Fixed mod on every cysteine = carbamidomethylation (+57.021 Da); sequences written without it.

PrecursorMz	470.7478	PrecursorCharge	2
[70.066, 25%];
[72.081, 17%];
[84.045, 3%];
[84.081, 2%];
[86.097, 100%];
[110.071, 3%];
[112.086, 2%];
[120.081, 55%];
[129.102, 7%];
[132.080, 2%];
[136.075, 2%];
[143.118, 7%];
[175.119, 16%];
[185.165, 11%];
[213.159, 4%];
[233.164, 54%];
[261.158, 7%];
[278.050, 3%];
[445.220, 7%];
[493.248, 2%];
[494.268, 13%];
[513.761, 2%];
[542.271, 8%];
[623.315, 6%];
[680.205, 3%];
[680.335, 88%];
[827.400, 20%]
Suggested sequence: LFGETFAR
ID confidence: high
Chemical formula: C44H65N11O12; Monoisotopic mass: 939.4814 Da; Precursor mass error: -0.4 ppm; Share of listed intensity explained: 77%; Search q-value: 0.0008; Protein: Peptidase S15 (RAM_10945, A0A9R0U7H6); Residues: 67-74; Organism: Amycolatopsis mediterranei; Residues the ladder does not order: T5-A7
Assigned peaks: 86.10: L/I immonium, 680.34: y(6), 120.08: F immonium, 233.16: a(2), 827.40: y(7), 175.12: y(1), 494.27: y(4), 261.16: b(2), 623.32: y(5), 84.05: E-H2O immonium, 112.09: R-NH3 immonium

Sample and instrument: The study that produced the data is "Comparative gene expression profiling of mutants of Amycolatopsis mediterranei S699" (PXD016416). The origin of the sample is Amycolatopsis mediterranei S699. Sample details: material: cells. Enzymatic digestion was performed using trypsin. Spectra from Q Exactive.